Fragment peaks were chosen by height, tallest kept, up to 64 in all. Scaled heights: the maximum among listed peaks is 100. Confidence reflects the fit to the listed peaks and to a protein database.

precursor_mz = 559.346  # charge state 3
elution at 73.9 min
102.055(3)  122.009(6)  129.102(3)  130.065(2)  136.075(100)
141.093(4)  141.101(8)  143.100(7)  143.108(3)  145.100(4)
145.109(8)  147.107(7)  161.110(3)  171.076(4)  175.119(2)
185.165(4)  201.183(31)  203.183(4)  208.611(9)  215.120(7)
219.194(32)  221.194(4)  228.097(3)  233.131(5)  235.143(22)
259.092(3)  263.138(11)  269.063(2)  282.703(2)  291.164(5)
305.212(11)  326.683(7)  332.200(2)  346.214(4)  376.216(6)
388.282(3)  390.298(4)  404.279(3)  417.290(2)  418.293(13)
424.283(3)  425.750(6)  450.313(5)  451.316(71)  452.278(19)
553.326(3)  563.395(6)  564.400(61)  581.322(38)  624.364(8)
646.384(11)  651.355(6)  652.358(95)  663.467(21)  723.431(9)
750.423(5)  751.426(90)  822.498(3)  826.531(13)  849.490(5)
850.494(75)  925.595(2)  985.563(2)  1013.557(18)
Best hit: (itraq8)-FEAVVYVLK(itraq8), probability 99%
PTMs: an iTRAQ 8-plex tag on the N-terminus and an iTRAQ 8-plex tag on K9; Formula: C67[13C]14H130N16[15N]2O19; Calculated monoisotopic mass: 1675.0170 Da; Explained intensity: 72%; Bonds covered: 8 of 8; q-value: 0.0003; Neutral mass: 1675.016 Da
Assigned peaks: {"imm. Y": 136.08, "b3": 652.36, "b4": 751.43, "b5": 850.49, "y1": 451.32, "y2": 564.40, "b2": 581.32, "internal-VY-CO": 235.14, "y3": 663.47, "b1": 452.28, "b6": 1013.56, "y4": 826.53, "intact tag": 305.21, "internal-VY": 263.14, "a4": 723.43, "a3": 624.36, "a5": 822.50, "a2": 553.33, "a1": 424.28, "imm. E": 102.06, "a6": 985.56, "y5": 925.60, "y2++": 282.70}

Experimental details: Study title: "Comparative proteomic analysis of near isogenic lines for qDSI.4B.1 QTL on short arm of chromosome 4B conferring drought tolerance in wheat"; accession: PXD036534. The sample material stems from Triticum aestivum. Sample conditions: strain: near-isogenic line pair qDSI.4B.1-8; material: flag leaf; time: 7 days after anthesis; fraction: 8. Proteolytic enzyme: trypsin. Tandem mass spectra were obtained on Q Exactive HF.